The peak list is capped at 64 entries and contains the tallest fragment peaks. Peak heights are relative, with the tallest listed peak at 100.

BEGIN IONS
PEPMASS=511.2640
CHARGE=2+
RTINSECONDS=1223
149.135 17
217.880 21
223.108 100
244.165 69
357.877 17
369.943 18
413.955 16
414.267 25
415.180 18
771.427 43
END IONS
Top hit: SYDELGIPK (confidence 90%)
Modifications: none; Matched intensity: 74%; Bonds covered: 3 of 8; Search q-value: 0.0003; Protein match: Glycosyl hydrolase (CPZ25_017900, A0A4P9CDS0); Position in protein: 32-40; Taxon: Eubacterium maltosivorans; Neutral mass: 1020.513 Da
Marked peaks:
m/z 244.165: y2
m/z 414.267: y4
m/z 771.427: y7
m/z 223.108: a2
m/z 415.180: internal DELG

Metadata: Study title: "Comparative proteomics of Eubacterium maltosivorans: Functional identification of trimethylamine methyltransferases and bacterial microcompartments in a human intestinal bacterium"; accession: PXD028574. Sample: Eubacterium maltosivorans. The sample: material: cells; medium: basal medium with 2.5 g/L peptone and 2.5 g/L yeast extract; treatment: carnitine; dose: 20 mM; time: late exponential phase. Protease used: trypsin. MS instrument: Orbitrap Exploris 480 | fragmentation: HCD.